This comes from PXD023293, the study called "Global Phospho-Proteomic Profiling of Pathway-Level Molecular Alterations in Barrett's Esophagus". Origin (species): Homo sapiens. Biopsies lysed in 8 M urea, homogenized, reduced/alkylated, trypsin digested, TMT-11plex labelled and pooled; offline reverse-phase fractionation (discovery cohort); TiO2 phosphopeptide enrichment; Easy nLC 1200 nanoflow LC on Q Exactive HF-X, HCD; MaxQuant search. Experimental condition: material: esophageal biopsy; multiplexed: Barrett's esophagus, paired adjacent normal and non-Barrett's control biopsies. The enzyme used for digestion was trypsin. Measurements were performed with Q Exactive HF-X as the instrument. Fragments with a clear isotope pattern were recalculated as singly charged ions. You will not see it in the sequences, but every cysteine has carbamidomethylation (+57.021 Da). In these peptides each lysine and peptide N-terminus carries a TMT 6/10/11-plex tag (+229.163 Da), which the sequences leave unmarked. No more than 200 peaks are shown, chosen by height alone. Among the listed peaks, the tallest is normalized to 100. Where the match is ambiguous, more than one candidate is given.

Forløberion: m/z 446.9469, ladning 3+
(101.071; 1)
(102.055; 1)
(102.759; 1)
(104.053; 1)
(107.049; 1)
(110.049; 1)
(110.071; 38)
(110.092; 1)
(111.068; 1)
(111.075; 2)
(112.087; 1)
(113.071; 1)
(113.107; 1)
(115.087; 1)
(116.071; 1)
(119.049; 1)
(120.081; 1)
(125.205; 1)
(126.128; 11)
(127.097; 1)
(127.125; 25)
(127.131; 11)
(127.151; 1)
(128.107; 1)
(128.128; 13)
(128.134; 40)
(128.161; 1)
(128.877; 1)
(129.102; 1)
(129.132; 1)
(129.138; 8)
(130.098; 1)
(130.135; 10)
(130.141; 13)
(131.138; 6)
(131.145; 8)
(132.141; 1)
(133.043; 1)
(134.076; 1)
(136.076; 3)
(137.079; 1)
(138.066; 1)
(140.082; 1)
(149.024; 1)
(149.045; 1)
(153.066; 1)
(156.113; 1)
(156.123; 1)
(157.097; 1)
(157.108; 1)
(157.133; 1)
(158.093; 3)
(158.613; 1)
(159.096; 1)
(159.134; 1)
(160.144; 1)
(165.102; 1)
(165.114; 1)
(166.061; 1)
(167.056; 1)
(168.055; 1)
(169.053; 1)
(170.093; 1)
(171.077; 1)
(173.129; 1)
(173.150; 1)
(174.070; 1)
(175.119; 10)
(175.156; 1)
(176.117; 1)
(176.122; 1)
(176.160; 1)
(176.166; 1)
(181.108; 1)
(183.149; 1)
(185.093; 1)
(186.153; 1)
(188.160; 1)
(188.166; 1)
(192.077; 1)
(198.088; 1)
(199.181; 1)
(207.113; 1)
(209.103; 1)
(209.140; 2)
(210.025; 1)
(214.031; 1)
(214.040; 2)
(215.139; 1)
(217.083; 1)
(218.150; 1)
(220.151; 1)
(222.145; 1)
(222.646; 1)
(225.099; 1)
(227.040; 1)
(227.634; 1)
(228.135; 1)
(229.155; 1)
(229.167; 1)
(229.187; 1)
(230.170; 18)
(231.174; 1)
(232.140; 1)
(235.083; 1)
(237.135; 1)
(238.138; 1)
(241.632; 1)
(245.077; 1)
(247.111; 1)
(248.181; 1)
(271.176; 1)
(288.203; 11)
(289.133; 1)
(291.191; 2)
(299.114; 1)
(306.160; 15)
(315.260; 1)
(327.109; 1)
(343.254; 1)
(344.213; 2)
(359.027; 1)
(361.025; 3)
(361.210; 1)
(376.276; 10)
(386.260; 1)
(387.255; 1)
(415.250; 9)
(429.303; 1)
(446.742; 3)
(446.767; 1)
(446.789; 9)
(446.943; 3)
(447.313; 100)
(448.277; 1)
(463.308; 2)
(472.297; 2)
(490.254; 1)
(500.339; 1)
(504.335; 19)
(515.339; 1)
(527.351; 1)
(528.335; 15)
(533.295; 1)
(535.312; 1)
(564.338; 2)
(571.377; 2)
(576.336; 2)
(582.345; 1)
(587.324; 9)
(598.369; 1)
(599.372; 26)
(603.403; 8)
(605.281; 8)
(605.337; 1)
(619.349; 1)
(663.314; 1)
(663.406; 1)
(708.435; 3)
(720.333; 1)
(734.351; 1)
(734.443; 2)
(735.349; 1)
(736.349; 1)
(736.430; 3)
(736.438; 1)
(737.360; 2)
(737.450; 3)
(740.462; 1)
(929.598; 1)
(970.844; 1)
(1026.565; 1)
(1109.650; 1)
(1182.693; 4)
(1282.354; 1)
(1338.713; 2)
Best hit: NALAHVGAK
Conf.: very high
Calculated monoisotopic mass: 1337.8185 Da
Explained intensity: 56%
Cleavages seen: 7 of 8
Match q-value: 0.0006
Organism: Homo sapiens
Ions assigned:
imm H: 110.07
imm H iso1: 111.08
reporter: 126.13
reporter: 127.13
reporter: 127.13
reporter: 128.13
reporter: 128.13
int VG-CO: 129.10
reporter: 129.13
reporter: 129.14
reporter: 130.14
reporter: 130.14
reporter: 131.14
reporter: 131.15
reporter iso1: 132.14
int VG: 157.10
int AH-CO: 181.11
int AH: 209.10
int HV-CO: 209.14
int VGA: 228.14
whole tag: 230.17
whole tag iso1: 231.17
int HV: 237.14
int HV iso1: 238.14
b1: 344.21
y1: 376.28
a2: 387.26
b2: 415.25
y2-H2O: 429.30
a3: 500.34
y3: 504.34
b3: 528.34
a4: 571.38
b4-NH3: 582.35
b4: 599.37
y4: 603.40
a5: 708.44
b5: 736.43
y5: 740.46